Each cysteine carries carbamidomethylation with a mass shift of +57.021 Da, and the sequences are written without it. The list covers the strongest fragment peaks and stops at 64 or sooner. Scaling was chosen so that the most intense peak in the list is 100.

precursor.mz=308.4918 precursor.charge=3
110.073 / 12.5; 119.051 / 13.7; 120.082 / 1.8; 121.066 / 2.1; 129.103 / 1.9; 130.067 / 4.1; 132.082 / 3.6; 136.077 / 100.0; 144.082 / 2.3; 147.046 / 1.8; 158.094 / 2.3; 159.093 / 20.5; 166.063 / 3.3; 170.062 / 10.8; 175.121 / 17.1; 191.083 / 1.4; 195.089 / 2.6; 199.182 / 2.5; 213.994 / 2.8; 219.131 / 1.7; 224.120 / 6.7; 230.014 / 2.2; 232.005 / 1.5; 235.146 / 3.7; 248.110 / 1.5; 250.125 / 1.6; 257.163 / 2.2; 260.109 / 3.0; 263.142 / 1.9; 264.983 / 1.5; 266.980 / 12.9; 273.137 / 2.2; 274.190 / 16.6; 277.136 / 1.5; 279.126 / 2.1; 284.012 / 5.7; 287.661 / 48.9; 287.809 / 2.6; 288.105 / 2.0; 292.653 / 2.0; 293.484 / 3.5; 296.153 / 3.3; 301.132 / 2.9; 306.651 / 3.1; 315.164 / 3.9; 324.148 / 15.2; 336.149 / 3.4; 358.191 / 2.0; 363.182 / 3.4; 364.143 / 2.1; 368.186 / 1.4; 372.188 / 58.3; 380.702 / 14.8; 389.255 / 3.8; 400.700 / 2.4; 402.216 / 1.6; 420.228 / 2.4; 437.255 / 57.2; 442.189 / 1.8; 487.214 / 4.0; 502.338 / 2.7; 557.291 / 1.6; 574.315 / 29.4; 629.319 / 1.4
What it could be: {"YWHYVR": "99%"}
Chemical formula: C46H58N12O9 | Theoretical neutral mass: 922.4450 Da | Precursor error: +9.3 ppm | Intensity explained: 75% | Backbone bonds with an ion: 5 of 5 | Protein: Bifunctional peptidase and arginyl-hydroxylase JMJD5 (KDM8, Q8N371) | Position in protein: 398-403 | Observed mass: 922.454 Da | Stretches of unproven order: none
Peak assignments:
110.073 / 12.5 imm. H; 119.051 / 13.7 unassigned; 120.082 / 1.8 unassigned; 121.066 / 2.1 unassigned; 129.103 / 1.9 unassigned; 130.067 / 4.1 unassigned; 132.082 / 3.6 unassigned; 136.077 / 100.0 imm. Y; 144.082 / 2.3 unassigned; 147.046 / 1.8 unassigned; 158.094 / 2.3 y1-NH3; 159.093 / 20.5 imm. W; 166.063 / 3.3 unassigned; 170.062 / 10.8 unassigned; 175.121 / 17.1 y1; 191.083 / 1.4 unassigned; 195.089 / 2.6 unassigned; 199.182 / 2.5 unassigned; 213.994 / 2.8 unassigned; 219.131 / 1.7 y3²⁺; 224.120 / 6.7 unassigned; 230.014 / 2.2 unassigned; 232.005 / 1.5 unassigned; 235.146 / 3.7 int. YV-CO; 248.110 / 1.5 unassigned; 250.125 / 1.6 unassigned; 257.163 / 2.2 y2-NH3; 260.109 / 3.0 unassigned; 263.142 / 1.9 int. YV; 264.983 / 1.5 unassigned; 266.980 / 12.9 unassigned; 273.137 / 2.2 int. HY-CO; 274.190 / 16.6 y2; 277.136 / 1.5 unassigned; 279.126 / 2.1 unassigned; 284.012 / 5.7 unassigned; 287.661 / 48.9 y4²⁺; 287.809 / 2.6 unassigned; 288.105 / 2.0 unassigned; 292.653 / 2.0 unassigned; 293.484 / 3.5 unassigned; 296.153 / 3.3 int. WH-CO; 301.132 / 2.9 int. HY; 306.651 / 3.1 unassigned; 315.164 / 3.9 unassigned; 324.148 / 15.2 int. WH; 336.149 / 3.4 unassigned; 358.191 / 2.0 unassigned; 363.182 / 3.4 unassigned; 364.143 / 2.1 unassigned; 368.186 / 1.4 unassigned; 372.188 / 58.3 y5-NH3²⁺; 380.702 / 14.8 y5²⁺; 389.255 / 3.8 unassigned; 400.700 / 2.4 unassigned; 402.216 / 1.6 unassigned; 420.228 / 2.4 y3-NH3; 437.255 / 57.2 y3; 442.189 / 1.8 unassigned; 487.214 / 4.0 b3; 502.338 / 2.7 unassigned; 557.291 / 1.6 y4-NH3; 574.315 / 29.4 y4; 629.319 / 1.4 unassigned

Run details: Sample source (organism): Homo sapiens. Proteins were digested with trypsin. Fragmentation | HCD.